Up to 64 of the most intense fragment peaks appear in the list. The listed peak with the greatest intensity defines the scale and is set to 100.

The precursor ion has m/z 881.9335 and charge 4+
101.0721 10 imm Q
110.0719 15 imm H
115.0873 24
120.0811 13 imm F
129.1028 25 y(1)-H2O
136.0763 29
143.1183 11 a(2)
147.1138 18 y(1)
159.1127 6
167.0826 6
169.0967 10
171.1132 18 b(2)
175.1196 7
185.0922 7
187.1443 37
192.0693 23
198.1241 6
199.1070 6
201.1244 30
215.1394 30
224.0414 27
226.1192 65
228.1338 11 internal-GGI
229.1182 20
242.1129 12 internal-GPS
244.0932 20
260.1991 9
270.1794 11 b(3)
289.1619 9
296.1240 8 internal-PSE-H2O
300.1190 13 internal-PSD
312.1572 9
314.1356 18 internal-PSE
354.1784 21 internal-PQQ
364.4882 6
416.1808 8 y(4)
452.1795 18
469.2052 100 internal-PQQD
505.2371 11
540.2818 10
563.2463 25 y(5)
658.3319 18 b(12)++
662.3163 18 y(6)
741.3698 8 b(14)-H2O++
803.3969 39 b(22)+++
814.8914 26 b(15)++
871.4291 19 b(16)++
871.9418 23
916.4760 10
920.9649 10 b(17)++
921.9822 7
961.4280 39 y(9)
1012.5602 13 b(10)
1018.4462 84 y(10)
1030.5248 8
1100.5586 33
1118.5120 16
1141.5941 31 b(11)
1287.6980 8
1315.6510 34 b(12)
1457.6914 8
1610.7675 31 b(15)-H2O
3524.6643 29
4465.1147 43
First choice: AVVQIHHGGIEC[+71.0371]PSELVPQQDVVGPSDVFDN[-17.0265]GK, probability 0.35; else other, probability 0.65

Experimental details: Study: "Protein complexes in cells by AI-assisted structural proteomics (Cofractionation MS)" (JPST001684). This one is from Bacillus subtilis subsp. subtilis str. 168. Experimental condition: strain: 168. Proteins were digested with trypsin. The experiment used Q Exactive as its mass spectrometer.